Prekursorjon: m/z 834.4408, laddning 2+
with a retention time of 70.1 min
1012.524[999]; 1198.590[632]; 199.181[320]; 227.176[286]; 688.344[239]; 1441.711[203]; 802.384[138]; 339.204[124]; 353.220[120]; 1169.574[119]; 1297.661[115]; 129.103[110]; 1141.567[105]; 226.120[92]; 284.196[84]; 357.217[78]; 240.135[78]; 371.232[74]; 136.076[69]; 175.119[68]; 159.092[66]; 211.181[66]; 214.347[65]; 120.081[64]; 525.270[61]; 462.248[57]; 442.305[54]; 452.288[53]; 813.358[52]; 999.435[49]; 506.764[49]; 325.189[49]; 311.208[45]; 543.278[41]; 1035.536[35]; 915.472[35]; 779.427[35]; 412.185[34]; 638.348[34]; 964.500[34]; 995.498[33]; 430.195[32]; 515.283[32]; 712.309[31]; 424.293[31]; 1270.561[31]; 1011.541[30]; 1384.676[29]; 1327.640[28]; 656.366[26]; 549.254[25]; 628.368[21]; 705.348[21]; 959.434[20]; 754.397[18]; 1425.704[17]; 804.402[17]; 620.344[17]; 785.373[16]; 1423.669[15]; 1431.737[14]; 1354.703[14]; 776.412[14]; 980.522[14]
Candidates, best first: {"ILGSVGEPINPETWR": 0.99}
Modifications: none
Molecular formula: C75H118N20O23
Calculated mass: 1666.8679 Da
Error: -0.5 ppm
Intensity explained: 70%
Cleavages seen: 11 of 14
Source protein: acetate--CoA ligase (PF3D7_0627800, C6KTB4)
Protein positions: 674-688
Labelled peaks:
159.092: W immonium
175.119: y1
199.181: a2
227.176: b2
284.196: b3
325.189: internal PIN
353.220: b4-H2O
357.217: internal LGSV
371.232: b4
452.288: b5-H2O
462.248: y3
506.764: y8^2+
628.368: a7
638.348: b7-H2O
656.366: b7
688.344: y5
802.384: y6
915.472: y7
995.498: y8-NH3
1012.524: y8
1141.567: y9
1198.590: y10
1297.661: y11
1384.676: y12
1441.711: y13

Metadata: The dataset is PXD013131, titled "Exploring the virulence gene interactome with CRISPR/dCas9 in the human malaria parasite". The analysed material came from Plasmodium falciparum 3D7. The study identifies proteins associated with var virulence gene regulatory elements in Plasmodium falciparum by targeting a tagged, catalytically inactive Cas9 to var promoters or introns, cross-linking, and immunoprecipitating chromatin for label-free proteomics. A non-targeted dCas9 strain served as background control, with replicate immunoprecipitations per strain. The proteins underwent trypsin digestion. Instrument = Q Exactive HF-X; fragmentation = HCD.